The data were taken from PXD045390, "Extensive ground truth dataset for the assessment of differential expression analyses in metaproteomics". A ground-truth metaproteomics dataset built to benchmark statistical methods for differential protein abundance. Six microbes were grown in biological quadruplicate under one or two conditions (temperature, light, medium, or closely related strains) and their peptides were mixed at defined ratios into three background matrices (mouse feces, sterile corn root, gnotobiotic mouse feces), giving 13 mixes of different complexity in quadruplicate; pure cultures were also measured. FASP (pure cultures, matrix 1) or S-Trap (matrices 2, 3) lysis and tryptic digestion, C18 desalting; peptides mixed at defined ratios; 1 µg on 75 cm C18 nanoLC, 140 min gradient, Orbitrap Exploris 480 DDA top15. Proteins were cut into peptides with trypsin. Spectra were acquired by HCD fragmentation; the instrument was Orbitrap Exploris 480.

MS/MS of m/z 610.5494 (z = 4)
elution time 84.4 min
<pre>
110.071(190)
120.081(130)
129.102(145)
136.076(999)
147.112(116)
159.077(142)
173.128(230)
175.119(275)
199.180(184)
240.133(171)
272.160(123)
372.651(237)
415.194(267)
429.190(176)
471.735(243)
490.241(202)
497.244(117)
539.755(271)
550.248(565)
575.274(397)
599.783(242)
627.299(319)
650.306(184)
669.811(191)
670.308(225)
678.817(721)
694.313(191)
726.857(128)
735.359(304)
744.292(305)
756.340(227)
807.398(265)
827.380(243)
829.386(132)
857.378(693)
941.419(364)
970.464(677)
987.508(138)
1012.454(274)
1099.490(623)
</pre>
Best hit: YPSGHSDILLGTVSANAEHWER
Conf.: 0.99
Competing matches: nothing close
Modifications: none
Chemical formula: C107H159N31O35
Monoisotopic mass: 2438.1615 Da
Error: +2.9 ppm
Explained intensity: 74%
Bond coverage: 14 of 21
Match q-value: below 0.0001
Neutral mass: 2438.168 Da
Order taken from the database: Y1-D7, W20-E21
Ion assignments: Imm-H (110.071), Imm-Y (136.076), internal GT (159.077), y1 (175.119), internal LGT (272.160), b7(2+) (372.651), b8(2+) (429.190), y3 (490.241), y9(2+) (550.248), y10(2+) (599.783), y4 (627.299), y11(2+) (650.306), y12-18(2+) (669.811), y12-17(2+) (670.308), y12(2+) (678.817), y13(2+) (735.359), b7 (744.292), y5 (756.340), y6 (827.380), a8 (829.386), b8 (857.378), y7 (941.419), b9 (970.464), y8 (1012.454), y9 (1099.490)